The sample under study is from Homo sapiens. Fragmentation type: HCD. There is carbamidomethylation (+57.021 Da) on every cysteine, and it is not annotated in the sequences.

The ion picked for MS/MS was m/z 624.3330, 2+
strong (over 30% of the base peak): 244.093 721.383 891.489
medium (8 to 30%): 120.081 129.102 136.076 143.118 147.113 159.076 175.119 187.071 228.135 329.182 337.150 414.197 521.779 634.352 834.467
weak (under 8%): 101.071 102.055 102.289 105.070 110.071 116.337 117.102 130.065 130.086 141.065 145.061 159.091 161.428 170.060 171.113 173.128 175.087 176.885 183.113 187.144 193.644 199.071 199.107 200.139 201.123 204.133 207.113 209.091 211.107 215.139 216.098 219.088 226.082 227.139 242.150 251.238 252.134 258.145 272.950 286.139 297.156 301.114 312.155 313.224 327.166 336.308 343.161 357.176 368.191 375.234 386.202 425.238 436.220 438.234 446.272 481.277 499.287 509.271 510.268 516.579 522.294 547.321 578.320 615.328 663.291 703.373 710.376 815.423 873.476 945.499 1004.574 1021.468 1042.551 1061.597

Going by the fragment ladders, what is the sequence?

Precursor: m/z 624.3330; charge: 2+; neutral mass: 1246.651 Da.

y ladder, read from the C-terminal end, beginning with water plus a proton (19.018):
y1 175.119: +156.101 = R
y3 375.234: +200.115 = possibly L/I + S, or T + V (order not shown)
y4 446.272: +71.038 = A
y5 547.321: +101.049 = T
y6 634.352: +87.031 = S
y7 721.383: +87.031 = S
y8 834.467: +113.084 = L/I
y9 891.489: +57.022 = G
y10 1004.574: +113.085 = L/I
y11 1061.597: +57.023 = G
From: last y ion; to: whole peptide (MH+); difference: 186.06 = possibly W, or A + D, or E + G (order not shown)

The b ions, taken from the N-terminus, build up from a proton (1.007):
b 187.071: +186.064 = possibly W, or A + D, or E + G (order not shown)
b 244.093: +57.022 = G
b 357.176: +113.083 = L/I
b 414.197: +57.021 = G

Putting the steps together: {186.064}GLGLSSTA{200.115}R. This is not a full sequence. L is written for L/I.

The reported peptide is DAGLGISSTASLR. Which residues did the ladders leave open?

186.064 Da is DA, whose residues add up to 186.064.
200.115 Da is SL, whose residues add up to 200.116.
Whole peptide: calculated 1246.652 Da, measured 1246.651.

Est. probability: 0.99
Peak identities: 143.118 is internal GL-CO, 159.076 is a2, 171.113 is internal GL, 173.128 is internal IS-CO, 175.119 is y1, 183.113 is internal IS-H2O, 187.071 is b2, 201.123 is internal IS, 216.098 is a3, 226.082 is b3-H2O, 228.135 is internal GLG, 242.150 is internal AGL, 244.093 is b3, 258.145 is internal GIS, 329.182 is a4, 357.176 is b4, 375.234 is y3, 386.202 is a5, 414.197 is b5, 446.272 is y4, 509.271 is b6-H2O, 522.294 is y11-H2O^2+, 547.321 is y5, 615.328 is precursor-H2O^2+, 634.352 is y6, 703.373 is y7-H2O, 721.383 is y7, 834.467 is y8, 873.476 is y9-H2O, 891.489 is y9, 1004.574 is y10, 1061.597 is y11